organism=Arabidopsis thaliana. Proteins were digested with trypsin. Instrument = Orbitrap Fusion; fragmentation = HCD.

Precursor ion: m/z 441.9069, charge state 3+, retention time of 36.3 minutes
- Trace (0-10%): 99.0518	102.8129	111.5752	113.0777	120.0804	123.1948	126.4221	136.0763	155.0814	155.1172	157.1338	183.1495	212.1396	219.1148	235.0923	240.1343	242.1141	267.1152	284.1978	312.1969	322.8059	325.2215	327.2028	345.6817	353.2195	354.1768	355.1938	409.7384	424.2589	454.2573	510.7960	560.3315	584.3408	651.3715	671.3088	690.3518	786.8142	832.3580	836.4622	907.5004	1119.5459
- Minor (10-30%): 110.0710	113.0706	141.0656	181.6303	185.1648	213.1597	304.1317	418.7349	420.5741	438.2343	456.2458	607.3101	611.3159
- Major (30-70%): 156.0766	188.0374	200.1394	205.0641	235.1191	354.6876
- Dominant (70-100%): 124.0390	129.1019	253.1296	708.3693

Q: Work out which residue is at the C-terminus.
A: H = histidine.

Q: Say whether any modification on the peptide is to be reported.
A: Yes: oxidation on M2.

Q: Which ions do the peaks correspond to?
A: 156.08 y1, 253.13 y2, 354.18 y3, 611.32 y6, 708.37 y7, 354.69 y7²⁺, 836.46 y8, 418.73 y8²⁺, 907.50 y9, 454.26 y9²⁺, 510.80 y10²⁺, 560.33 y11²⁺, 205.06 b2, 304.13 b3, 235.12 y2-H2O, 690.35 y7-H2O, 345.68 y7-H2O²⁺, 141.07 b2-CH4SO, 240.13 b3-CH4SO, 353.22 b4-CH4SO, 424.26 b5-CH4SO, 420.57 precursor-CH4SO³⁺, 155.08 internal PG, 185.16 internal VL-CO, 200.14 internal AK, 213.16 internal VL, 242.11 internal PGS, 284.20 internal VLA, 456.25 internal PGSIT, 110.07 imm. H

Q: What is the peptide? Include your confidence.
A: GM[Oxidation]VLAKPGSITPH
ID confidence: 0.99

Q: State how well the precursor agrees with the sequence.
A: A theoretical m/z of 441.9078 puts the error at -2.1 ppm.